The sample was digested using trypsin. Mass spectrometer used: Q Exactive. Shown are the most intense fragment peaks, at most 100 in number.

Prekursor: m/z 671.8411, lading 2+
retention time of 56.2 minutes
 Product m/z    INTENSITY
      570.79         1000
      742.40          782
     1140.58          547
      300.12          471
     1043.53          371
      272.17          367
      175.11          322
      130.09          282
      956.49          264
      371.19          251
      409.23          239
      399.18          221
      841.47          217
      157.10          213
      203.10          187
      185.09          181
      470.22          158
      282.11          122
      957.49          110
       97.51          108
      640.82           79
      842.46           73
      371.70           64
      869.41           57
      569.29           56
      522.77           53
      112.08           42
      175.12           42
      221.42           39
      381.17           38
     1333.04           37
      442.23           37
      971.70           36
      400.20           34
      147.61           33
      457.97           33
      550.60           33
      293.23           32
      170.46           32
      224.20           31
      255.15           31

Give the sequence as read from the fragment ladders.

The neutral mass calculated from the precursor m/z 671.8411 and charge 2+ is 1341.668 Da.

The y-ion series, read from the C-terminus, with a start of 19.018 (water plus a proton):
y1 175.12: +156.10 = R
y2 272.17: +97.05 = P
y3 409.23: +137.06 = H
y ion 742.40: +333.17 = residues left unassigned
y ion 841.47: +99.07 = V
y ion 956.49: +115.02 = D
y ion 1043.53: +87.04 = S
y ion 1140.58: +97.05 = P
From the final y ion to the full peptide (MH+): 202.09 = a mass that would fit A + M, or T + T

These steps get as far as <202.09>PSDV<333.17>HPR, leaving the gaps open.

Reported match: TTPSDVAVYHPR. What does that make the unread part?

202.09 Da is TT, whose residues add up to 202.095.
333.17 Da is AVY, whose residues add up to 333.169.
The whole peptide comes to 1341.668 Da, against 1341.668 measured.

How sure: 99%
Explained peaks: a2 175.11; y1 175.12; b2-H2O 185.09; b2 203.10; y2-NH3 255.15; y2 272.17; PSD-H2O internal 282.11; PSD internal 300.12; y6 2+ 371.70; PSDV internal 399.18; VYH internal 400.20; y3 409.23; PSDVA internal 470.22; PSDVAV internal 569.29; y10 2+ 570.79; y6 742.40; y7 841.47; y8 956.49; y9 1043.53; y10 1140.58